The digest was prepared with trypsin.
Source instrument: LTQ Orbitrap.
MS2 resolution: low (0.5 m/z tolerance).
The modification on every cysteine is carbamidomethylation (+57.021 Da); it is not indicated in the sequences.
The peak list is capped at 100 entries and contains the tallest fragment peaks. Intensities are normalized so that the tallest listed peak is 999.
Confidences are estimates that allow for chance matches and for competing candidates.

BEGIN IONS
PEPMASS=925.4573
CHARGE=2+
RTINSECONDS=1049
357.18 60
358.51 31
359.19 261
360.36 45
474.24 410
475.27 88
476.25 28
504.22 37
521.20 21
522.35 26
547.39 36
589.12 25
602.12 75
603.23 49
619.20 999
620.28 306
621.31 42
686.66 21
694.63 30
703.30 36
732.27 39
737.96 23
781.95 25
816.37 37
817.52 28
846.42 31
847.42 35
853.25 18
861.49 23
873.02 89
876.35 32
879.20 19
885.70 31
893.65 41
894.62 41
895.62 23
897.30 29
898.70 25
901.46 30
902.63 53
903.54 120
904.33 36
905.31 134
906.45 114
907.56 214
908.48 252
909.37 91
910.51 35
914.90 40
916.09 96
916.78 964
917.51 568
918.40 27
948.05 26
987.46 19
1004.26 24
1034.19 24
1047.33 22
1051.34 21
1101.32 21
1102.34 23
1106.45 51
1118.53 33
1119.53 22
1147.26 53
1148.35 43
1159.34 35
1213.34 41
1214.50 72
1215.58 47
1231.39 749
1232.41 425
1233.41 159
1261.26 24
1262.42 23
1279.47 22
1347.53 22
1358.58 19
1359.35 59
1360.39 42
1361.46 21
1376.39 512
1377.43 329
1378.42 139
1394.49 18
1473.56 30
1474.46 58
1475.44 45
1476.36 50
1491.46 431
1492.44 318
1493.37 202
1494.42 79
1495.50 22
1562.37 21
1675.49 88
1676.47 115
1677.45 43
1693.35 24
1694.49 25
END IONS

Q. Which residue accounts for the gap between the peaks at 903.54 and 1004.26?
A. The gap equals 100.72 and corresponds to threonine (T), which has a residue mass of 101.05.

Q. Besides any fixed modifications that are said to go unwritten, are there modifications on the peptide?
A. Nope.

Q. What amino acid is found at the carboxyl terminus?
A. Arginine, R.

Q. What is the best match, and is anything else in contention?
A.
#1 RAEFDLNTSINDDAIR | 0.99

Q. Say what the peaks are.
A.
m/z 357.18: b(3)
m/z 359.19: y(3)
m/z 360.36: y(3) M+1
m/z 474.24: y(4)
m/z 475.27: y(4) M+1
m/z 504.22: b(4)
m/z 589.12: y(5)
m/z 602.12: b(5)-NH3
m/z 619.20: b(5)
m/z 620.28: b(5) M+1
m/z 703.30: y(6)
m/z 732.27: b(6)
m/z 816.37: y(7)
m/z 846.42: b(7)
m/z 903.54: y(8)
m/z 916.78: precursor-H2O^2
m/z 987.46: y(9)-NH3
m/z 1004.26: y(9)
m/z 1101.32: y(10)-NH3
m/z 1118.53: y(10)
m/z 1214.50: y(11)-NH3
m/z 1215.58: y(11)-NH3 M+1
m/z 1231.39: y(11)
m/z 1232.41: y(11) M+1
m/z 1358.58: b(12)-H2O
m/z 1376.39: b(12)
m/z 1377.43: b(12) M+1
m/z 1473.56: b(13)-H2O
m/z 1474.46: b(13)-NH3
m/z 1491.46: b(13)
m/z 1492.44: b(13) M+1
m/z 1675.49: b(15)

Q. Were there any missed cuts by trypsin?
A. Missed cleavages: 1; C-terminal to R1.